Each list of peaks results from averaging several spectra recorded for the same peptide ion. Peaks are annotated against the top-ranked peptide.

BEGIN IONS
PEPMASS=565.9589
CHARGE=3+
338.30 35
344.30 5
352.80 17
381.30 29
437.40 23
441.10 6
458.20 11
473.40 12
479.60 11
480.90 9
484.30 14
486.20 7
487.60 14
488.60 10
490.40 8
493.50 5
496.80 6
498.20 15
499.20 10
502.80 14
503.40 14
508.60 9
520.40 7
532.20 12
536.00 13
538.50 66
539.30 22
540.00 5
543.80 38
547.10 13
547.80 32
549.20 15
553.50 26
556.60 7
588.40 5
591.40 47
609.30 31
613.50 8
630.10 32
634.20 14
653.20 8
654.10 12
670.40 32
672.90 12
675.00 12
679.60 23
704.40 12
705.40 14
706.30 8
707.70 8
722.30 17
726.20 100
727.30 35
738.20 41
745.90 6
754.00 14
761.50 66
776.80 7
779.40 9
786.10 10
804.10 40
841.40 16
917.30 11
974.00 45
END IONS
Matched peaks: 761.50 -> b14^2+, 538.50 -> y4, 338.30 -> y2, 630.10 -> b12^2+, 609.30 -> y5, 437.40 -> y3, 722.30 -> y6, 705.40 -> y6-NH3, 487.60 -> b9^2+, 704.40 -> y6-H2O, 917.30 -> b8, 779.40 -> y7, 706.30 -> y6-NH3 M+1, 520.40 -> y4-H2O
Best match: LIDM(+15.99)GEEIGLATVYR
P(correct): 0.99
Modifications: oxidation on M4 | Chemical formula: C74H122N18O25S | Theoretical neutral mass: 1694.8549 Da | Bond coverage: 7 of 14 | Residues whose order the peaks leave open: L1-I8

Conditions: Organism: Escherichia coli. Which fragmentation method? CID. MS2 resolution: low (0.5 m/z tolerance).